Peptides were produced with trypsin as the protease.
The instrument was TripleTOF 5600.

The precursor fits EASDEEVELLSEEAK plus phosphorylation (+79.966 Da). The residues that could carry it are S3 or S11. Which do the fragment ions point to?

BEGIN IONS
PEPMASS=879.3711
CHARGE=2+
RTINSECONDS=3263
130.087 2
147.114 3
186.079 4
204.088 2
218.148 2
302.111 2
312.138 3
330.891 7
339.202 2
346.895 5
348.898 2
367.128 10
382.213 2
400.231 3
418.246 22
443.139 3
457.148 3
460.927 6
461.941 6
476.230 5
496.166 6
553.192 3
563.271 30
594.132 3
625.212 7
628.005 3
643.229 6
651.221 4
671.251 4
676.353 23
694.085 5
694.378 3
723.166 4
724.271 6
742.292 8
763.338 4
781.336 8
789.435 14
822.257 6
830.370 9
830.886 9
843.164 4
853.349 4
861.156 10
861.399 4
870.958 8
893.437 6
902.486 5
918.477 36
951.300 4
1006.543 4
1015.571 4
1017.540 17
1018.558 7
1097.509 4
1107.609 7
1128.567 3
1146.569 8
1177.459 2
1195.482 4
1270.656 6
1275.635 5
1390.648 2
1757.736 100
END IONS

The location is S3: EAS(+79.97)DEEVELLSEEAK. When tested against y5 at 563.271, y6 at 676.353 and y8 at 918.477, the placement at S3 holds and the placement at S11 does not.

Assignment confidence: 99%
Fragment annotation: y1-NH3 130.087, y1 147.114, y2 218.148, y4 476.230, y5 563.271, b6-H3PO4 643.229, y6 676.353, b7-H3PO4 742.292, y7 789.435, b7-H2O 822.257, precursor-H3PO4++ 830.370, y8 918.477, b8-H2O 951.300, y9 1017.540, b10-H3PO4 1097.509, y10-H2O 1128.567, y10 1146.569, b10-H2O 1177.459, b10 1195.482, y11 1275.635, y12 1390.648, precursor 1757.736